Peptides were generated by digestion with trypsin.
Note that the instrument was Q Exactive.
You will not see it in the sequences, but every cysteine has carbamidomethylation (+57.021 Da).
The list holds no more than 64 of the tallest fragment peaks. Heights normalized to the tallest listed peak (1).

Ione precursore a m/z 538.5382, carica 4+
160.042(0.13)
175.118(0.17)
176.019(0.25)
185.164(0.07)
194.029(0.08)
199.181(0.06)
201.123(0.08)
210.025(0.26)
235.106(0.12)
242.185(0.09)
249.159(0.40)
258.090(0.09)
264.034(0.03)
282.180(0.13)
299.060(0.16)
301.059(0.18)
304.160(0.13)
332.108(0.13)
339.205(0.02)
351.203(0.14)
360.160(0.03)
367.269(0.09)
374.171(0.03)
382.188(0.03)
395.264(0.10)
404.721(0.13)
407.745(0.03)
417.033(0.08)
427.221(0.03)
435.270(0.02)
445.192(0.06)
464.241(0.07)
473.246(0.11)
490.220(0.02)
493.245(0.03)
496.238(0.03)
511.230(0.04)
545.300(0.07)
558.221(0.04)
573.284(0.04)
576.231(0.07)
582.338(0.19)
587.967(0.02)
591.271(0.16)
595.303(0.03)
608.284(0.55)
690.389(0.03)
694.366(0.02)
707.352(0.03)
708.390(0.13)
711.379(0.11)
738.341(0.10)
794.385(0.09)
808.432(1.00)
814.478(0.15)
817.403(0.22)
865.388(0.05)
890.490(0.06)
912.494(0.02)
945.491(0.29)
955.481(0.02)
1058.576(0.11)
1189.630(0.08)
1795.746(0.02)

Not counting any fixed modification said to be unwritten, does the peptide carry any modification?
No modification to report.

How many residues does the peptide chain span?
The peptide has 17 residues.

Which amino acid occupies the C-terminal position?
Arginine, i.e. R.

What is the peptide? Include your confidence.
YILKSEDLMLHPEFFLR
Reliability: 99%

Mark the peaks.
- 175.118: y1
- 242.185: int(LK)
- 249.159: a2
- 332.108: int(SED)
- 360.160: int(DLM)
- 374.171: int(PEF)
- 382.188: int(MLH)
- 404.721: y6++
- 435.270: y3
- 445.192: int(SEDL)
- 464.241: y7-H2O++
- 473.246: y7++
- 582.338: y4
- 587.967: y14+++
- 711.379: y5
- 808.432: y6
- 817.403: y13++
- 945.491: y7
- 1058.576: y8
Probably co-isolated: LPAIPSEISVPCFGK (3+), giving b3 282.180, y3 351.203, b4 395.264, y4 511.230, y5 608.284, y6 707.352, b7 708.390, y7 794.385